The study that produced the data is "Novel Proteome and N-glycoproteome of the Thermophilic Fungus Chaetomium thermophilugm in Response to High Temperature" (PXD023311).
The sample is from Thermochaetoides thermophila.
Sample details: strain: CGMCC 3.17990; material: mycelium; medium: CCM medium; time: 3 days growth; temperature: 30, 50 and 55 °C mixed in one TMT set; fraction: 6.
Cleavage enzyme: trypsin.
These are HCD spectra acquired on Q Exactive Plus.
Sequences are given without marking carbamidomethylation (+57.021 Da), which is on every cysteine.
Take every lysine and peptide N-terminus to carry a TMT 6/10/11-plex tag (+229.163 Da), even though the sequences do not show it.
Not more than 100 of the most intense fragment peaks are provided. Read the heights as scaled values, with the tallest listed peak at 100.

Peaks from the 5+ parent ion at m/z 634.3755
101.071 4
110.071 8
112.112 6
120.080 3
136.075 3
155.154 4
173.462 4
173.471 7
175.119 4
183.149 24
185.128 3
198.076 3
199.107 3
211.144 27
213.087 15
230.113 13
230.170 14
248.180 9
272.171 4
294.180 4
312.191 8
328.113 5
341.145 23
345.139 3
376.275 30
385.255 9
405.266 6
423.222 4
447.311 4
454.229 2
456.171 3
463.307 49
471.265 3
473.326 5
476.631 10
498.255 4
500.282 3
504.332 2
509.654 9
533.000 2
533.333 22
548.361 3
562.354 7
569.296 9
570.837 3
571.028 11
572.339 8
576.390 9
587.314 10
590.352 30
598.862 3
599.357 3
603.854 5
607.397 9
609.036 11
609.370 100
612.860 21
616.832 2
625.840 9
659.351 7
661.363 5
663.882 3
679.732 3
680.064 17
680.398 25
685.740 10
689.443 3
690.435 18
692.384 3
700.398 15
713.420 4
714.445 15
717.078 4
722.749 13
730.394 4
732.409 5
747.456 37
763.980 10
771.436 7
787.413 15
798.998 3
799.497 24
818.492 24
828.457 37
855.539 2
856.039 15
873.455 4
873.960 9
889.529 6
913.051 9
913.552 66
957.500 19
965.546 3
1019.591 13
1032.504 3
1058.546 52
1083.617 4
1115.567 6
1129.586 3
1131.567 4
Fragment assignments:
101.07  imm(Q)
185.13  int. AL
213.09  int. DP
230.17  cleaved tag
328.11  int. DPD
341.15  int. PDQ
376.28  y1
405.27  b5(3+)
454.23  int. PDQL
456.17  int. DPDQ
463.31  y2
476.63  b7(3+)
509.65  b8(3+)
533.33  b9(3+)
571.03  b10(3+)
576.39  y3
607.40  b5(2+)
609.37  b11(3+)
680.06  b13(3+)
680.40  b13(3+)+i
690.44  y5
714.45  b7(2+)
722.75  b14(3+)
747.46  y6
763.98  b8(2+)
799.50  b9(2+)
818.49  y7
856.04  b10(2+)
889.53  y8
913.55  b11(2+)
1019.59  b13(2+)
1083.62  b14(2+)
Best match: KKPGDVDVALDPDQLAAGGGLSK, 0.99
Monoisotopic mass: 3166.8373 Da; Error: +1.2 ppm; Bond coverage: 15 of 22; Source protein: PSP proline-rich domain-containing protein (CTHT_0006280, G0RYD3); Organism: Chaetomium thermophilum; Measured neutral mass: 3166.841 Da